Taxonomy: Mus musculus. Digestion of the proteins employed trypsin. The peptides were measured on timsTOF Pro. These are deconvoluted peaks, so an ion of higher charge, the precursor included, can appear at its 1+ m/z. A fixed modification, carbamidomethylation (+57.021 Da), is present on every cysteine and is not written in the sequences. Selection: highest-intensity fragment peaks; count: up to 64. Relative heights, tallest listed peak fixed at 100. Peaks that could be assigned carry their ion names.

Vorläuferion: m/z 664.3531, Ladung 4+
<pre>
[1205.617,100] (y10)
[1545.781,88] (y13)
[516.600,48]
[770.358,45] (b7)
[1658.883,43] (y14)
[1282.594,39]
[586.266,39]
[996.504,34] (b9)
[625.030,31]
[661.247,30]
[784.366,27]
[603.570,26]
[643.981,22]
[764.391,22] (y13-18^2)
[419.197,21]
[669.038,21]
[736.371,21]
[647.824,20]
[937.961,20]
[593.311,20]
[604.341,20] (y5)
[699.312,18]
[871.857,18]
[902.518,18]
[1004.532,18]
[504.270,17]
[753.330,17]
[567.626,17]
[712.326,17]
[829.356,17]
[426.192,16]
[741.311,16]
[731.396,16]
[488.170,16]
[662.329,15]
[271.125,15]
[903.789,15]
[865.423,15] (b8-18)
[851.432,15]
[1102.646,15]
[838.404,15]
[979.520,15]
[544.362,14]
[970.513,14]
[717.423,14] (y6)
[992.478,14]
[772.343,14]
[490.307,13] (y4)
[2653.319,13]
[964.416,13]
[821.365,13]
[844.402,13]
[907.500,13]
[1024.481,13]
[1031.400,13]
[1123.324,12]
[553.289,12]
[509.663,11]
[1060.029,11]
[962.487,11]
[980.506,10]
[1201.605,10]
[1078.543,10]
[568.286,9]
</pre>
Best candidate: SPHFSDVLIIPDKPFEDLNTNKK, highly likely, 90%
PTMs: none; Chemical formula: C121H188N30O37; Monoisotopic mass: 2653.3752 Da; Precursor mass error: +3.1 ppm; Explained intensity: 29%; Bonds covered: 7 of 22; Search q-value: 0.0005; Organism: Mus musculus